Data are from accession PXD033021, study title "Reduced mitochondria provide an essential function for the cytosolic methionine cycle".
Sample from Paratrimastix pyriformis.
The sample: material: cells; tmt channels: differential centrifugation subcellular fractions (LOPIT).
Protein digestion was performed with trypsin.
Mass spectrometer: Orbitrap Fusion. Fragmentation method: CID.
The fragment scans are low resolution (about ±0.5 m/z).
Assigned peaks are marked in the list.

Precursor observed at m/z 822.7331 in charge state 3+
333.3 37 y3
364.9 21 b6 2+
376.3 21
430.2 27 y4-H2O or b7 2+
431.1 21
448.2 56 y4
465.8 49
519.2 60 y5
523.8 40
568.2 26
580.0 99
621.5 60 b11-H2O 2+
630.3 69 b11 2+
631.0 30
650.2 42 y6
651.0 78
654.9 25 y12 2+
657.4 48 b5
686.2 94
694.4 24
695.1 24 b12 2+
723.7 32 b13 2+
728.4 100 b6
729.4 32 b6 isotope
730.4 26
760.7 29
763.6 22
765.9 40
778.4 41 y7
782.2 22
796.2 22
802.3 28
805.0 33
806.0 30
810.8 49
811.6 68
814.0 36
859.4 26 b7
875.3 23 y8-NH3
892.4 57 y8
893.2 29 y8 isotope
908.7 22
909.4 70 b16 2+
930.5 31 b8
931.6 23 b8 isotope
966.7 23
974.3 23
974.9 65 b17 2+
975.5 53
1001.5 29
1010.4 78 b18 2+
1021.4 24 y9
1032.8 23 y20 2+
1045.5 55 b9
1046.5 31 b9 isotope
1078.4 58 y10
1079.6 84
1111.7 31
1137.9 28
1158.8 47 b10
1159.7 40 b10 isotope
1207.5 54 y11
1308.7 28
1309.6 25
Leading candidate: (+229.16)-ATIAAAMADITEGENQMADSAR
Estimated probability: 99%
Mods: a TMT 6/10/11-plex tag on the N-terminus | Monoisotopic mass: 2465.1729 Da | Share of listed intensity explained: 53% | Species: Paratrimastix pyriformis | Neutral mass: 2465.177 Da